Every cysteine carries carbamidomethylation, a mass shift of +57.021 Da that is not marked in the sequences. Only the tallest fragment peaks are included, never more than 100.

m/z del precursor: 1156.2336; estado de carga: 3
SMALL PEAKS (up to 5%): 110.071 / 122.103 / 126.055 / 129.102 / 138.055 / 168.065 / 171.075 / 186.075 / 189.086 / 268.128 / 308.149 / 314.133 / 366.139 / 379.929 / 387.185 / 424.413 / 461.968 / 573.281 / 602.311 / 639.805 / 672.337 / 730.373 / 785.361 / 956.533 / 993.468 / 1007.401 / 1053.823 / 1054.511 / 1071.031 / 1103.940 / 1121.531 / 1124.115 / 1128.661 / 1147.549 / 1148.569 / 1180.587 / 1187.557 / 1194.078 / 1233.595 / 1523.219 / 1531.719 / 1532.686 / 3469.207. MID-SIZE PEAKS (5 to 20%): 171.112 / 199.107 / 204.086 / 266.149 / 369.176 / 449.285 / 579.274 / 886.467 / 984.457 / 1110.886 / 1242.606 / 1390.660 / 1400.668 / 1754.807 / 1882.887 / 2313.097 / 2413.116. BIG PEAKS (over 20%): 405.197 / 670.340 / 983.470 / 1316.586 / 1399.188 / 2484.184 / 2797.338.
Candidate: VLVHPPQDGEDEPELVQKETATAPTDPPAPTST
Estimated probability: 0.90
Mods: none
Calculated mass: 3465.6787 Da
Precursor mass error: +0.1 ppm
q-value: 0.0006
Protein match: ATP-dependent Clp protease proteolytic subunit, mitochondrial (Clpp, O88696)
Position in protein: 240-272
Species: Mus musculus
Precursor neutral mass: 3465.679 Da
Stretches of unproven order: V1-H4, P5-D8, G9-D11, P13-Q17, K18-T22, P24-T25, P28-A29, T31-T33
Fragment ions: 110.071: imm(H), 171.112: int PT-CO, 189.086: y(2)-H2O, 199.107: int PT, 266.149: int PPA, 308.149: y(3), 314.133: int PTD, 387.185: y(4)-H2O, 405.197: y(4), 449.285: b(4), 573.281: y(6), 579.274: int PTDPPA, 670.340: y(7), 785.361: y(8), 886.467: b(8), 983.470: y(10), 1054.511: y(11), 1147.549: b(21)-H2O++, 1187.557: b(11), 1233.595: b(23)-H2O++, 1242.606: b(23)++, 1316.586: b(12), 1390.660: b(26)-NH3++, 1399.188: b(26)++, 1523.219: b(29)-NH3++, 1531.719: b(29)++, 1882.887: b(17), 2484.184: b(23), 2797.338: b(26)

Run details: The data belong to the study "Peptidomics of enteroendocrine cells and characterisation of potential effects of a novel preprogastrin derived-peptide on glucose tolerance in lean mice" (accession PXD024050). Taxonomy: Mus musculus. Proteolysis was carried out with trypsin. MS used: Q Exactive.